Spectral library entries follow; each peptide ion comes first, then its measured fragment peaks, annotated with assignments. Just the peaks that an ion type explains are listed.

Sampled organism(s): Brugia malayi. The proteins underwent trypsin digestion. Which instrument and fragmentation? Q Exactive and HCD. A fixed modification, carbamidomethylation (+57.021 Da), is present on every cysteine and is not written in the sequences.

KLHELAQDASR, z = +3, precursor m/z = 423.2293
101.071   261 = Imm-Q
102.055   336 = Imm-E
110.071   999 = Imm-H
112.087   128 = Imm-R-17
158.092   517 = y1-17
175.118   929 = y1
262.150   292 = y2
279.634   97 = y5-18^2
302.675   137 = b5-17^2
315.176   76 = y3-18
333.187   792 = y3
346.707   254 = b6^2
362.180   84 = int(LHE-18)
379.243   80 = b3
380.191   233 = int(LHE)
448.213   629 = y4
491.260   98 = b4-17
508.285   106 = b4
559.244   297 = y5-17
576.270   305 = y5
630.284   76 = y6-17
647.306   271 = y6
Probability: 99%

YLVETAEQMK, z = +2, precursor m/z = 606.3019
101.071   45 = Imm-Q
102.055   54 = Imm-E
104.053   20 = Imm-M
129.102   89 = y1-18
130.086   52 = y1-17
136.075   999 = Imm-Y
145.097   37 = int(TA-28)
147.112   68 = y1
155.081   15 = int(TA-18)
173.091   59 = int(TA)
185.164   44 = int(LV-28)
201.086   58 = int(AE)
201.123   76 = int(VE-28)
213.086   41 = int(ET-18)
213.159   22 = int(LV)
229.117   78 = int(VE)
231.097   16 = int(ET)
240.097   58 = int(EQ-18)
249.159   609 = a2
258.107   51 = int(EQ)
260.105   15 = int(QM)
277.154   280 = b2
278.153   59 = y2
284.123   38 = int(ETA-18)
302.133   42 = int(ETA)
312.154   31 = int(VET-18)
329.144   35 = int(AEQ)
330.165   23 = int(VET)
376.222   30 = b3
388.200   44 = y3-18
389.184   69 = y3-17
406.212   24 = y3
430.191   24 = int(TAEQ)
517.241   22 = y4-18
535.253   28 = y4
707.337   135 = y6
818.367   40 = y7-18
836.378   182 = y7
935.447   289 = y8
1048.532   23 = y9
Probability: 99%